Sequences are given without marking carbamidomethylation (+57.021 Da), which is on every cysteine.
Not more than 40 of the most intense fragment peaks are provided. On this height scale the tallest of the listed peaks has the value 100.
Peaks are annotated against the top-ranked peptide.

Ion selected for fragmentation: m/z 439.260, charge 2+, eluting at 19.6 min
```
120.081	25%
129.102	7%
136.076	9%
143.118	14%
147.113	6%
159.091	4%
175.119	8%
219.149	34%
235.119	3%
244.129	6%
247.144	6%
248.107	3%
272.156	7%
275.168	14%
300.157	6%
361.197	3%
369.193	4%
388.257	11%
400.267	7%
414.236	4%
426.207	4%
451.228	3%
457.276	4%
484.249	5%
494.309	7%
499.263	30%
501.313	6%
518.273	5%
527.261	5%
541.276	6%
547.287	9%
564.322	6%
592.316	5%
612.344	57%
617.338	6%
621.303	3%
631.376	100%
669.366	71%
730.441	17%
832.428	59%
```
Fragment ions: 120.081 (immonium F) | 129.102 (y1-H2O) | 147.113 (y1) | 219.149 (a2) | 244.129 (internal VSG) | 247.144 (b2) | 275.168 (y3) | 388.257 (y4) | 631.376 (y7) | 730.441 (y8)
Top hit: FVSGVLGAK (high, 99%)
Chemical formula: C41H68N10O11; Matched intensity: 38%; Bonds covered: 5 of 8; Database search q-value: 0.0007; Observed mass: 876.505 Da; Stretches of unproven order: S3-V5, G7-A8

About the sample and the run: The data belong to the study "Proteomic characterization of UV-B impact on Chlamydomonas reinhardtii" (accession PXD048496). Sample organism: Chlamydomonas reinhardtii. Conditions of this sample: material: cells, membrane-enriched pellet; treatment: control (UV-B blocked); time: 16 h; medium: High Salt Medium. The digestion used trypsin. Measured on Q Exactive HF.